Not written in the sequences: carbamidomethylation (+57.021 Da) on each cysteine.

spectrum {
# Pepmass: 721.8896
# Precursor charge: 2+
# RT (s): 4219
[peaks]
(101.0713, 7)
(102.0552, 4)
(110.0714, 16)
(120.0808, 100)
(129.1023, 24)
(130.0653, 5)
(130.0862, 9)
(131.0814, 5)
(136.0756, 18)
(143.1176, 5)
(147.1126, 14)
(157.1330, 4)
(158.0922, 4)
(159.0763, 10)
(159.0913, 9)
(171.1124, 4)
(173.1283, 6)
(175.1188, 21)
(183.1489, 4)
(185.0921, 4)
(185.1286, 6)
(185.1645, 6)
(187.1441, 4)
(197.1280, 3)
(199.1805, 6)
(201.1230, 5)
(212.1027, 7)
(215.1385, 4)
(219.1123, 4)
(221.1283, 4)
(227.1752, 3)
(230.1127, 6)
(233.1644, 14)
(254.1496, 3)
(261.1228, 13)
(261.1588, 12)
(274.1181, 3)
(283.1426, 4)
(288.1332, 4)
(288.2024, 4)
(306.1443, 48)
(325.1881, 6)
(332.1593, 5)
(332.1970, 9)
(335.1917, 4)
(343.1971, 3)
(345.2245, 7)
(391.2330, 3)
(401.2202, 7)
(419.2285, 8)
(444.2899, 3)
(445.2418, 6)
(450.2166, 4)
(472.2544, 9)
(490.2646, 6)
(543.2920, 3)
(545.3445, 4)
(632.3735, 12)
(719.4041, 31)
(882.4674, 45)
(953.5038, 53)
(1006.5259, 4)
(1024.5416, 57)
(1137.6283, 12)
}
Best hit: SAFLAAYSSTVGLR
Assignment confidence: 0.99
Modifications: none | Elemental formula: C65H103N17O20 | Theoretical neutral mass: 1441.7565 Da | Share of listed intensity explained: 74% | Bonds covered: 12 of 13 | Source protein: Phosphatidylinositol-3,5-bisphosphate 3-phosphatase MTMR14 (MTMR14, Q8NCE2) | Order not fixed by the main ion series: S1-A2
Peak identities: imm F 120.08; a2 131.08; imm Y 136.08; internal GL-CO 143.12; internal LA-CO 157.13; y1-NH3 158.09; b2 159.08; internal GL 171.11; internal TV-CO 173.13; y1 175.12; internal LA 185.13; internal TV 201.12; internal AF 219.11; internal FL-CO 233.16; internal FL 261.16; b3-H2O 288.13; y2 288.20; b3 306.14; internal AFL 332.20; y3 345.22; a4 391.23; b4-H2O 401.22; b4 419.23; y4 444.29; b5-H2O 472.25; b5 490.26; b6-H2O 543.29; y5 545.34; y6 632.37; y7 719.40; y8 882.47; y9 953.50; y10-H2O 1006.53; y10 1024.54; y11 1137.63

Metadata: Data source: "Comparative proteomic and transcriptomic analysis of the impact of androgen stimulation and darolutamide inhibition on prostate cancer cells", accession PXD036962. Source species: Homo sapiens. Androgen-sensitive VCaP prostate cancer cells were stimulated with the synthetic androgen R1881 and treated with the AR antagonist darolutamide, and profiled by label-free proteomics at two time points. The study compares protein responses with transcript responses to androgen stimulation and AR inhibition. Recorded for this sample: strain: VCaP; material: prostate cancer cell line. Proteolysis: trypsin. Precursors were fragmented using HCD; instrument: Q Exactive Plus.